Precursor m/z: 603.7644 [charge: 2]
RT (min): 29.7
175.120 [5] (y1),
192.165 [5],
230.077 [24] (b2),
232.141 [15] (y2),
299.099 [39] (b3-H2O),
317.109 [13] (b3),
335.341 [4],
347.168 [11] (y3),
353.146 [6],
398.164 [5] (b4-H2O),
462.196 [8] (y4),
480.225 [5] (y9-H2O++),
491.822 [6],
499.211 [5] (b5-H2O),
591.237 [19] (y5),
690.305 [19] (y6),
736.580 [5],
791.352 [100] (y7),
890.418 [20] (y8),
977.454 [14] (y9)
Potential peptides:
1. DNSVTVEDDGR (99%)
Formula: C46H75N15O23; Mass error: -1.5 ppm; Protein: Type 2 topoisomerase subunit B (gyrB, O67137); Position in protein: 72-82; Organism: Aquifex aeolicus

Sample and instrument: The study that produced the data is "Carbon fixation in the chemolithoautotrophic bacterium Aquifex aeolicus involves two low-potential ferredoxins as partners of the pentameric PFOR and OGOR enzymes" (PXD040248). This one is from Aquifex aeolicus. Conditions of this sample: strain: VF5; material: cells; medium: SME mineral medium with thiosulfate under H2/CO2; time: late exponential phase; extract: total protein extract (5% SDS), S-Trap digestion. Enzyme used for proteolysis: trypsin. MS2 spectra: HCD, acquired on Q Exactive.